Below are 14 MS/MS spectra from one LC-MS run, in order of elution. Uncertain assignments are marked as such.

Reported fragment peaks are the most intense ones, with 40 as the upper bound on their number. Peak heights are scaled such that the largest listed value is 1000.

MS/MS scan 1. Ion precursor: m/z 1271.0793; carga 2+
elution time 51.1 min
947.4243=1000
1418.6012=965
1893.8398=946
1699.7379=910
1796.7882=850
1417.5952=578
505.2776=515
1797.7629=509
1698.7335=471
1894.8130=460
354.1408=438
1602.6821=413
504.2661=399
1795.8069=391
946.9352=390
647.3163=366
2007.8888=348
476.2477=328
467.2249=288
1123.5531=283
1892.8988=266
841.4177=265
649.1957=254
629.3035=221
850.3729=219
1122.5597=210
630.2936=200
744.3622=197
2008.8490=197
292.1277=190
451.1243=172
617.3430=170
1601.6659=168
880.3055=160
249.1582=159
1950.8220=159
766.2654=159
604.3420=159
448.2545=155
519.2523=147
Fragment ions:
m/z 504.2661: y4
m/z 617.3430: y5
m/z 1417.5952: y13
m/z 1601.6659: y15
m/z 1698.7335: y16
m/z 1795.8069: y17
m/z 946.9352: y18++
m/z 647.3163: b7
m/z 744.3622: b8
m/z 841.4177: b9
m/z 1122.5597: b12
m/z 629.3035: b7-H2O
m/z 630.2936: b7-NH3
m/z 249.1582: a2
m/z 476.2477: int(PPPPS)
m/z 1123.5531: b12 isotope
m/z 1418.6012: y13 isotope
m/z 1602.6821: y15 isotope
m/z 1699.7379: y16 isotope
Potential peptides:
  LYQGAGGPPPPSPGGDEDDDLKDEL isolated at M+2 0.90
Modified residues: none
Share of listed intensity explained: 48%

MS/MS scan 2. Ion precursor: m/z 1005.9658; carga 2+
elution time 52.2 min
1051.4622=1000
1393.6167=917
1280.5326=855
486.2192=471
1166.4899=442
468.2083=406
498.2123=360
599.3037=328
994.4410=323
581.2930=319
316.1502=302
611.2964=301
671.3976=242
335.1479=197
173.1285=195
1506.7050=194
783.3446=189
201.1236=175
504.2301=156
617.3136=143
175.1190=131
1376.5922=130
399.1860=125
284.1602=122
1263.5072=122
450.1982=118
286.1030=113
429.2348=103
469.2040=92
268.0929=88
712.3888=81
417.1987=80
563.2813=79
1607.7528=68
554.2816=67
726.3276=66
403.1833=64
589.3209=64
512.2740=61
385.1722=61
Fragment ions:
m/z 175.1190: y1
m/z 335.1479: y2
m/z 498.2123: y3
m/z 611.2964: y4
m/z 726.3276: y5
m/z 783.3446: y6
m/z 994.4410: y8
m/z 1051.4622: y9
m/z 1166.4899: y10
m/z 1280.5326: y11
m/z 1393.6167: y12
m/z 1506.7050: y13
m/z 1607.7528: y14
m/z 201.1236: b2
m/z 316.1502: b3
m/z 403.1833: b4
m/z 504.2301: b5
m/z 617.3136: b6
m/z 1263.5072: y11-NH3
m/z 1376.5922: y12-NH3
m/z 385.1722: b4-H2O
m/z 486.2192: b5-H2O
m/z 599.3037: b6-H2O
m/z 712.3888: b7-H2O
m/z 173.1285: a2
m/z 589.3209: a6
m/z 417.1987: int(LDST)
Potential peptides:
  SLDSTILNDGPNGDIYC(cam)R isolated at M+1 0.99
Modified residues: carbamidomethylation on C17
Share of listed intensity explained: 79%

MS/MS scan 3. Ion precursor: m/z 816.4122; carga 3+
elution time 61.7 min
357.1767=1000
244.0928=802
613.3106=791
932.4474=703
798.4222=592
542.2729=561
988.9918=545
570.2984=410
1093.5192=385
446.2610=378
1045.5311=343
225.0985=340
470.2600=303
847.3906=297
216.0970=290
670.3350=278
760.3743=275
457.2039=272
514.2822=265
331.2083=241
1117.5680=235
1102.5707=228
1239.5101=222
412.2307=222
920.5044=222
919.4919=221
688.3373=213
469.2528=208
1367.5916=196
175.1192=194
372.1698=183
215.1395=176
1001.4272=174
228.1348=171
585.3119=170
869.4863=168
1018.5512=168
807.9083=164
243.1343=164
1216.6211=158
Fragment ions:
m/z 446.2610: y4
m/z 919.4919: y8
m/z 1018.5512: y9
m/z 225.0985: b2
m/z 372.1698: b3
m/z 1001.4272: b8
m/z 1102.5707: y19-NH3++
Potential peptides:
  SHFEQWGEIVDVVVMKDPTTK isolated at M+2 0.85
Modified residues: none
Share of listed intensity explained: 13%

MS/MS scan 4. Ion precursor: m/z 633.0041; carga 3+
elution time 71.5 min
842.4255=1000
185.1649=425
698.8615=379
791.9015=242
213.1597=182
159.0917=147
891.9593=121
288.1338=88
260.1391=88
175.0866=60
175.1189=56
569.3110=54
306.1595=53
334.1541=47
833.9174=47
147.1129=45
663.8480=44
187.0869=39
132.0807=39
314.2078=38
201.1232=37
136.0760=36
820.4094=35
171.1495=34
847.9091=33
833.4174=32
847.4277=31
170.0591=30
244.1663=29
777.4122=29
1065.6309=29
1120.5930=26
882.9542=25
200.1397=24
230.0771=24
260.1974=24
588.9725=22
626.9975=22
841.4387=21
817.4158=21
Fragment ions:
m/z 175.1189: y1
m/z 569.3110: y9++
m/z 698.8615: y11++
m/z 791.9015: y12++
m/z 842.4255: y13++
m/z 891.9593: y14++
m/z 213.1597: b2
m/z 314.2078: b3
m/z 1120.5930: y9-NH3
m/z 833.4174: y13-H2O++
m/z 833.9174: y13-NH3++
m/z 882.9542: y14-H2O++
m/z 185.1649: a2
m/z 626.9975: prec-NH3+++
m/z 201.1232: int(VT)
m/z 260.1391: int(TW-CO)
m/z 288.1338: int(TW)
m/z 136.0760: imm Y
m/z 159.0917: imm W
Potential peptides:
  IVTWMQSWIRGYLSR isolated at M+1 0.90
Modified residues: none
Share of listed intensity explained: 81%

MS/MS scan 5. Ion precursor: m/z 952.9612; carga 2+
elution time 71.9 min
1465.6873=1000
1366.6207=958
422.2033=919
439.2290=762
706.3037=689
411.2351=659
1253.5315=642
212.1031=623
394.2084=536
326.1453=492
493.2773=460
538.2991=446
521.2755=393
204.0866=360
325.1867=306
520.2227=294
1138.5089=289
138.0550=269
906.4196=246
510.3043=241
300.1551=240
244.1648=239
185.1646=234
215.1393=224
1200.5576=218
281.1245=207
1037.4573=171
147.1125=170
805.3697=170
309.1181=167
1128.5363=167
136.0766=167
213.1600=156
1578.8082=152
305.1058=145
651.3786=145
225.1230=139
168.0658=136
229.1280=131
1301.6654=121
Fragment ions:
m/z 147.1125: y1
m/z 520.2227: y4
m/z 706.3037: y5
m/z 805.3697: y6
m/z 906.4196: y7
m/z 1037.4573: y8
m/z 1138.5089: y9
m/z 1253.5315: y10
m/z 1366.6207: y11
m/z 1465.6873: y12
m/z 212.1031: b3
m/z 326.1453: b4
m/z 439.2290: b5
m/z 538.2991: b6
m/z 651.3786: b7
m/z 309.1181: b4-NH3
m/z 422.2033: b5-NH3
m/z 521.2755: b6-NH3
m/z 411.2351: a5
m/z 510.3043: a6
m/z 185.1646: int(IV-CO)
m/z 213.1600: int(IV)
m/z 325.1867: int(PNI)
Potential peptides:
  GGPNIVIDTMTVWDEEK isolated at M+1 0.99
Modified residues: none
Share of listed intensity explained: 72%

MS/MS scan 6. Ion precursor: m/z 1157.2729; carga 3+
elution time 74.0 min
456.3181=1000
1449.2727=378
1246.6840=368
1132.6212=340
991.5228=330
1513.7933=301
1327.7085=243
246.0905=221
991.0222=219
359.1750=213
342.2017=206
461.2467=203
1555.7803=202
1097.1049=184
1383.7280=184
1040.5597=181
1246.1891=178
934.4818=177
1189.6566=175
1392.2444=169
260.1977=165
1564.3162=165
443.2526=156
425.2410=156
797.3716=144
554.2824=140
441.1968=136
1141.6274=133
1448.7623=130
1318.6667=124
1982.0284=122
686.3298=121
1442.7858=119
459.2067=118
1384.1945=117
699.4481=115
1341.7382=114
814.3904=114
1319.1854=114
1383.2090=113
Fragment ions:
m/z 260.1977: y2
m/z 456.3181: y4
m/z 699.4481: y7
m/z 1141.6274: y11
m/z 1341.7382: y13
m/z 1442.7858: y14
m/z 934.4818: y18++
m/z 991.0222: y19++
m/z 1040.5597: y20++
m/z 1097.1049: y21++
m/z 1132.6212: y22++
m/z 1246.1891: y24++
m/z 1327.7085: y25++
m/z 1448.7623: y27++
m/z 342.2017: b3
m/z 443.2526: b4
m/z 686.3298: b6
m/z 814.3904: b7
m/z 1319.1854: y25-NH3++
m/z 1383.2090: y26-NH3++
m/z 425.2410: b4-H2O
m/z 554.2824: b5-H2O
m/z 797.3716: b7-NH3
m/z 459.2067: int(DLTE)
m/z 991.5228: y19++ isotope
m/z 1246.6840: y24++ isotope
m/z 1449.2727: y27++ isotope
Potential peptides:
  IDLTENQYNIALVLSNSHTSLNQAEGSVPVIK isolated at M+2 0.95
Modified residues: none
Share of listed intensity explained: 71%

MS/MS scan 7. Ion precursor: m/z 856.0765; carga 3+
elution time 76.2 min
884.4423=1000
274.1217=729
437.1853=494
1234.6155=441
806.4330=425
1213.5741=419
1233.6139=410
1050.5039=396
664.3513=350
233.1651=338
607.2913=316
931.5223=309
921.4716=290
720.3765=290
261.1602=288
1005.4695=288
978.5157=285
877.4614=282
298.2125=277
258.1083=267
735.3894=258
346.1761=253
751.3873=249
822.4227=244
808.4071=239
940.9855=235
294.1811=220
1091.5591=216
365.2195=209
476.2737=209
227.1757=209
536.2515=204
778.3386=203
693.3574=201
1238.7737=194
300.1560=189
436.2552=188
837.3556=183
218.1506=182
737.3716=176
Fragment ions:
m/z 218.1506: y2
m/z 365.2195: y3
m/z 436.2552: y4
m/z 693.3574: y6
m/z 806.4330: y7
m/z 921.4716: y8
m/z 1050.5039: y9
m/z 1213.5741: y10
m/z 607.2913: y10++
m/z 778.3386: b7
m/z 1005.4695: b9
Potential peptides:
  KQEYGGDLNFSLYEDLEQAFAK isolated at M+1 0.90
Modified residues: none
Share of listed intensity explained: 26%

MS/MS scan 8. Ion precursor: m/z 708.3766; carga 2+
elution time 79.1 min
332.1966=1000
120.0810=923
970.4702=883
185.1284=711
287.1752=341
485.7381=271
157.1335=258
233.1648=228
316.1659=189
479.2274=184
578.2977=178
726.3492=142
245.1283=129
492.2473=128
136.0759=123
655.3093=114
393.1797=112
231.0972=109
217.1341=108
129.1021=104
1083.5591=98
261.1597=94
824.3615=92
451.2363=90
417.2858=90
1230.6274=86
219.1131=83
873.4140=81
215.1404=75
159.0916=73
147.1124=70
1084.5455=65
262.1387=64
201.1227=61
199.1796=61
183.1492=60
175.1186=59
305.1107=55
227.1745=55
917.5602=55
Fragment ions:
m/z 147.1124: y1
m/z 262.1387: y2
m/z 393.1797: y3
m/z 492.2473: y4
m/z 655.3093: y5
m/z 726.3492: y6
m/z 873.4140: y7
m/z 970.4702: y8
m/z 485.7381: y8++
m/z 1083.5591: y9
m/z 1230.6274: y10
m/z 185.1284: b2
m/z 332.1966: b3
m/z 129.1021: y1-H2O
m/z 157.1335: a2
m/z 217.1341: int(PF-CO)
m/z 219.1131: int(AF)
m/z 233.1648: int(FL-CO)
m/z 245.1283: int(PF)
m/z 261.1597: int(FL)
m/z 316.1659: int(PFA)
m/z 479.2274: int(PFAY)
m/z 578.2977: int(PFAYV)
m/z 120.0810: imm F
m/z 136.0759: imm Y
Potential peptides:
  IAFLPFAYVMDK isolated at M+1 0.99
Modified residues: none
Share of listed intensity explained: 83%

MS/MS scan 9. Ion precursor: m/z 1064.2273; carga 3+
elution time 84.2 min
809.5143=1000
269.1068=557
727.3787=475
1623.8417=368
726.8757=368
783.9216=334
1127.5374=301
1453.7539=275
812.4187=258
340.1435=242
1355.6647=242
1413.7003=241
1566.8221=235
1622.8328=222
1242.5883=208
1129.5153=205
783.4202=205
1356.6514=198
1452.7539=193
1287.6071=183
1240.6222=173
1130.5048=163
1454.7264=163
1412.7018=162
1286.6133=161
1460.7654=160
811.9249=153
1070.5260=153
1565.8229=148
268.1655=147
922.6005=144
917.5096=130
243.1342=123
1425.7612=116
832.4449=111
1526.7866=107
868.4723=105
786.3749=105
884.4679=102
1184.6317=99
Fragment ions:
m/z 786.3749: y6
m/z 1129.5153: y9
m/z 1242.5883: y10
m/z 1355.6647: y11
m/z 1412.7018: y12
m/z 1622.8328: y14
m/z 811.9249: y14++
m/z 868.4723: y15++
m/z 269.1068: b2
m/z 340.1435: b3
m/z 1452.7539: b14
m/z 726.8757: b14++
m/z 1565.8229: b15
m/z 783.4202: b15++
m/z 268.1655: int(PLG)
m/z 727.3787: b14++ isotope
m/z 783.9216: b15++ isotope
m/z 1413.7003: y12 isotope
m/z 1453.7539: b14 isotope
m/z 1566.8221: b15 isotope
m/z 1623.8417: y14 isotope
Potential peptides:
  MHAAYIRPGGVALDLPLGLLDDIYEFAEK isolated at M+3 0.90
Modified residues: none
Share of listed intensity explained: 57%

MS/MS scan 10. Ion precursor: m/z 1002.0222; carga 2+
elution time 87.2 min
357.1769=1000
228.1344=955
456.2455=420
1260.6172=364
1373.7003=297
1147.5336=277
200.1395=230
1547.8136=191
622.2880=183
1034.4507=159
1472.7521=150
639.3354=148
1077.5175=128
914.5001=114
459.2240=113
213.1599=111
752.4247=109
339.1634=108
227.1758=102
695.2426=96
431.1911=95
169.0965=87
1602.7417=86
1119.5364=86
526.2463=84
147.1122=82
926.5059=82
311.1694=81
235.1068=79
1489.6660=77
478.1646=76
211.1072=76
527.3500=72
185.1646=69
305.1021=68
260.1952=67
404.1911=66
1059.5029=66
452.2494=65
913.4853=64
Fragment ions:
m/z 926.5059: y9
m/z 1547.8136: y14
m/z 228.1344: b2
m/z 357.1769: b3
m/z 456.2455: b4
m/z 1077.5175: b9
m/z 1489.6660: b13
m/z 1602.7417: b14
m/z 211.1072: b2-NH3
m/z 339.1634: b3-H2O
m/z 1059.5029: b9-H2O
m/z 200.1395: a2
m/z 185.1646: int(IV-CO)
m/z 213.1599: int(IV)
m/z 227.1758: int(LL)
m/z 459.2240: int(PPYT)
m/z 526.2463: int(PEEGL)
m/z 622.2880: int(PPYTY)
m/z 639.3354: int(PEEGLL)
Potential peptides:
  NLEVPPYTYPEEGLLIVG 0.85
Modified residues: none
Share of listed intensity explained: 62%

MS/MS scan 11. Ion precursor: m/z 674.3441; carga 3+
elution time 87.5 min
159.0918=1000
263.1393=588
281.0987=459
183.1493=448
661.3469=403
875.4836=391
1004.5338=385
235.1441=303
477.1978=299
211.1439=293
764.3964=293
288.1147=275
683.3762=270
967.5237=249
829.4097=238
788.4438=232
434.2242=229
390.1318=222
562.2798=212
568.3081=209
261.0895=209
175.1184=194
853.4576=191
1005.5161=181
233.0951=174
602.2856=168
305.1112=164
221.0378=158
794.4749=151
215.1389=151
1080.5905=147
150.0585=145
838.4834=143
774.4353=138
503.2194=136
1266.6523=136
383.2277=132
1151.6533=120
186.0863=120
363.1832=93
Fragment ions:
m/z 363.1832: y3
m/z 434.2242: y4
m/z 562.2798: y5
m/z 661.3469: y6
m/z 774.4353: y7
m/z 875.4836: y8
m/z 1004.5338: y9
m/z 261.0895: b2
m/z 390.1318: b3
m/z 503.2194: b4
m/z 602.2856: b5
m/z 829.4097: b7
m/z 233.0951: a2
m/z 159.0918: imm W
Potential peptides:
  MEEIVNLWETLVQATDK isolated at M+2 0.99
Modified residues: none
Share of listed intensity explained: 40%

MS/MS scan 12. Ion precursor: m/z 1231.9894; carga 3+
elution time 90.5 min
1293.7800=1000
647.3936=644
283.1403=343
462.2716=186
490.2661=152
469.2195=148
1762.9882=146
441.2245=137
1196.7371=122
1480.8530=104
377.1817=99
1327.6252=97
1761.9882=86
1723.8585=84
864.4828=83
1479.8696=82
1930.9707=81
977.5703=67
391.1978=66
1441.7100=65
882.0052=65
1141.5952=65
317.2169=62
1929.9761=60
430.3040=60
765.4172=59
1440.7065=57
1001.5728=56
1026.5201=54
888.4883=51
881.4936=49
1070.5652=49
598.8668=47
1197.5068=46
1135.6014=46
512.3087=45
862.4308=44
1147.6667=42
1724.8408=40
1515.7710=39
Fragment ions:
m/z 317.2169: y3
m/z 430.3040: y4
m/z 1196.7371: y11
m/z 598.8668: y11++
m/z 1293.7800: y12
m/z 647.3936: y12++
m/z 1479.8696: y13
m/z 1761.9882: y16
m/z 881.4936: y16++
m/z 377.1817: b4
m/z 490.2661: b5
m/z 888.4883: b9
m/z 1001.5728: b10
m/z 1515.7710: b15
m/z 1929.9761: b18
m/z 462.2716: a5
m/z 283.1403: int(PNA)
m/z 469.2195: int(PNAW)
m/z 512.3087: int(PTSLI)
m/z 1762.9882: y16 isotope
m/z 1930.9707: b18 isotope
Potential peptides:
  YVGGIPTSLINSGQQWDLPNAWPPLQDTIVLGLK isolated at M+3 0.50
  YVGGIPTSLINSGQQWDLPN(deam)AWPPLQDTIVLGLK isolated at M+2 0.25
  YVGGIPTSLIN(deam)SGQQWDLPNAWPPLQDTIVLGLK isolated at M+2 0.05

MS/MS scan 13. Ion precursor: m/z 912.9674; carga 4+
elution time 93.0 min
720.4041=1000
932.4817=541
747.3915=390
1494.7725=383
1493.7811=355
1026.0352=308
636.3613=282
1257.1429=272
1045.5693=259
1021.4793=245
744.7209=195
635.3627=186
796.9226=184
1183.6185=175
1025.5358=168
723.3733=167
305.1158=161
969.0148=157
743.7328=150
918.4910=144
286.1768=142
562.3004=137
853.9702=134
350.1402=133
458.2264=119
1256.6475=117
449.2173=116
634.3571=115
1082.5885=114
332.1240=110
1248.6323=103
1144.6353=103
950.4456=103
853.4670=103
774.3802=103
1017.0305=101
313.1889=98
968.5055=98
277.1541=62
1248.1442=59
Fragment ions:
m/z 720.4041: y6
m/z 932.4817: y8
m/z 1045.5693: y9
m/z 1144.6353: y10
m/z 1493.7811: y13
m/z 747.3915: y13++
m/z 796.9226: y14++
m/z 853.4670: y15++
m/z 968.5055: y17++
m/z 1025.5358: y18++
m/z 1256.6475: y22++
m/z 277.1541: b2
m/z 950.4456: b8
m/z 1021.4793: b9
m/z 458.2264: y8-NH3++
m/z 1017.0305: y18-NH3++
m/z 313.1889: int(LQA)
m/z 449.2173: int(VPDH)
m/z 562.3004: int(PDHVL)
m/z 853.9702: y15++ isotope
m/z 969.0148: y17++ isotope
m/z 1026.0352: y18++ isotope
m/z 1257.1429: y22++ isotope
m/z 1494.7725: y13 isotope
Potential peptides:
  LYDDTTLQAIFDSLNTELVPDHVLPDPSITFR isolated at M+3 0.90
Modified residues: none
Share of listed intensity explained: 70%

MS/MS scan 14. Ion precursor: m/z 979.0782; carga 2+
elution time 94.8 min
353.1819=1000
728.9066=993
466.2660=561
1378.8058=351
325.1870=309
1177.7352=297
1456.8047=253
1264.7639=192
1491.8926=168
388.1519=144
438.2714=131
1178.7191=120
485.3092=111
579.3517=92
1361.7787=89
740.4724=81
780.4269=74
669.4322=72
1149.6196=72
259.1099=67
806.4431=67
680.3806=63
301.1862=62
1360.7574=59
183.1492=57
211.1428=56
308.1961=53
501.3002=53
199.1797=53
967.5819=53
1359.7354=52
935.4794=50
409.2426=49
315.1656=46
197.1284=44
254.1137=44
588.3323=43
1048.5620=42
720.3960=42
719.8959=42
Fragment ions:
m/z 301.1862: y3
m/z 485.3092: y5
m/z 669.4322: y7
m/z 740.4724: y8
m/z 1177.7352: y12
m/z 1264.7639: y13
m/z 1378.8058: y14
m/z 1491.8926: y15
m/z 254.1137: b3
m/z 353.1819: b4
m/z 466.2660: b5
m/z 579.3517: b6
m/z 780.4269: b8
m/z 1361.7787: y14-NH3
m/z 325.1870: a4
m/z 438.2714: a5
m/z 183.1492: int(PL-CO)
m/z 211.1428: int(PL)
m/z 315.1656: int(INS)
Potential peptides:
  VN(-nh3)GVIINSPLNLAAIALGPK 0.70

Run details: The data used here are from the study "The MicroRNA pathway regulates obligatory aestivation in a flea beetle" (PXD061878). Source organism: Psylliodes chrysocephalus. Recorded for this sample: material: whole body, adult females (pool of 4). The protease used was trypsin. Precursors were fragmented using HCD; instrument: Q Exactive.